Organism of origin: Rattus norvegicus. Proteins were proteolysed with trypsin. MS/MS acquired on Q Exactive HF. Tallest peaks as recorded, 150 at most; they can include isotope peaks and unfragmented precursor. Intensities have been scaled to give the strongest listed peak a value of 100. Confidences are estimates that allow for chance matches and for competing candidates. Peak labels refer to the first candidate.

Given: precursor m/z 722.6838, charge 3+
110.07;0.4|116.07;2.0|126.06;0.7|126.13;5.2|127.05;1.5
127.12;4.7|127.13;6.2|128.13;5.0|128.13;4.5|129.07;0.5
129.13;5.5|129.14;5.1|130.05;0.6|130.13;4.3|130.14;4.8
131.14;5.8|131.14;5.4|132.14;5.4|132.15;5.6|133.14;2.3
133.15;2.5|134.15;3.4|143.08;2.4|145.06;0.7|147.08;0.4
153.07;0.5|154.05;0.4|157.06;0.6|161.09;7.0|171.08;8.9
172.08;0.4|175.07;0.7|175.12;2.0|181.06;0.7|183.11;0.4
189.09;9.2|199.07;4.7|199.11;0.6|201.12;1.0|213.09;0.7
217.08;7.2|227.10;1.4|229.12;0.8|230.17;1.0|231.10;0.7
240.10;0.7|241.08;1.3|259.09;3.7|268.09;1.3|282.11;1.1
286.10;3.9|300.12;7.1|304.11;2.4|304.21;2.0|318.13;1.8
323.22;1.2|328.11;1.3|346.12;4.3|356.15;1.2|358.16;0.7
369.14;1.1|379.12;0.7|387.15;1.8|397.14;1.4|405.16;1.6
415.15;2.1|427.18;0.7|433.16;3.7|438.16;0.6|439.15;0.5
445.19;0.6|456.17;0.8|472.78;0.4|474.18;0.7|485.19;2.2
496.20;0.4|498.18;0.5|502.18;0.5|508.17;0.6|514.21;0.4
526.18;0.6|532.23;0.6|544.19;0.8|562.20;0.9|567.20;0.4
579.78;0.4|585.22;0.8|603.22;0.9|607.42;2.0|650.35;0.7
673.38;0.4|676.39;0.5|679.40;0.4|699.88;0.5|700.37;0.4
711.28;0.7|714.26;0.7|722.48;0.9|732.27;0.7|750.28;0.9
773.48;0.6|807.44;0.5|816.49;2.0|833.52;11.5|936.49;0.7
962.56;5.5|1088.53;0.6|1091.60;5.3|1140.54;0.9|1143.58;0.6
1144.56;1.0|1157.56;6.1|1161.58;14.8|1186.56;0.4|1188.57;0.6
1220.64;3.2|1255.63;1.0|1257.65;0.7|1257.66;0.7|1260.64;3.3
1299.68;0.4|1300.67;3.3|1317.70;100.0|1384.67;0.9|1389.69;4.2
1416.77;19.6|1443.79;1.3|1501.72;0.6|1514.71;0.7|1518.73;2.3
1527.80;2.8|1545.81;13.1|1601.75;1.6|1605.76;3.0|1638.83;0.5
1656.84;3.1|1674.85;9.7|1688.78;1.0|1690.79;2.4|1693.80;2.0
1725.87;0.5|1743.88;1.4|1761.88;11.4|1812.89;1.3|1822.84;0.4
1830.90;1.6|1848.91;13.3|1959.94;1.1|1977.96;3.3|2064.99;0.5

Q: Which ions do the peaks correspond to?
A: 126.13 tag reporter, 127.12 tag reporter, 127.13 tag reporter, 128.13 tag reporter, 128.13 tag reporter, 129.13 tag reporter, 129.14 tag reporter, 130.13 tag reporter, 130.14 tag reporter, 131.14 tag reporter, 131.14 tag reporter, 132.14 tag reporter, 132.15 tag reporter, 133.14 tag reporter, 133.15 tag reporter, 134.15 tag reporter, 147.08 internal-SS-CO, 157.06 internal-SS-H2O, 161.09 a2+, 171.08 b2-H2O+, 172.08 b2-H2O+ isotope, 175.07 internal-SS, 175.12 y1+, 189.09 b2+, 199.07 internal-SE-H2O, 199.11 internal-PE-CO, 201.12 internal-EV-CO, 217.08 internal-SE, 227.10 internal-PE, 229.12 internal-EV, 231.10 internal-EE-CO, 241.08 internal-EE-H2O, 259.09 internal-EE, 286.10 internal-SES-H2O, 300.12 b3-H2O+, 304.11 internal-SES, 304.21 y2++, 318.13 b3+, 328.11 internal-SEE-H2O, 346.12 internal-SEE, 356.15 internal-PEE, 358.16 internal-EEV, 387.15 b4-H2O+, 405.16 b4+, 433.16 internal-ESSE, 445.19 internal-SEEV, 472.78 y5-H2O++, 474.18 b5-H2O+, 485.19 internal-PEEE, 603.22 b6-H2O+, 607.42 y2+, 650.35 y8-H2O++, 699.88 y9-H2O++, 700.37 y9-NH3++, 711.28 internal-PEEEPE, 732.27 b7-H2O+, 750.28 b7+, 816.49 y4-NH3+, 833.52 y4+, 962.56 y5+, 1091.60 y6+, 1220.64 y7+, 1299.68 y8-H2O+, 1300.67 y8-NH3+, 1317.70 y8+, 1416.77 y9+, 1527.80 y10-H2O+, 1545.81 y10+, 1656.84 y11-H2O+, 1674.85 y11+, 1743.88 y12-H2O+, 1761.88 y12+, 1830.90 y13-H2O+, 1848.91 y13+, 1959.94 y14-H2O+, 1977.96 y14+, 2064.99 y15+

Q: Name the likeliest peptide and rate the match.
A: TSESSEEVPEEEPEK(+304.21)R (prob. 99%)

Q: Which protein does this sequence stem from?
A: Family with sequence similarity 169, member A (Fam169a, A0A8I6G2A6), residues 376 to 391.

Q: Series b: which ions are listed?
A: b2, b3, b4 and b7.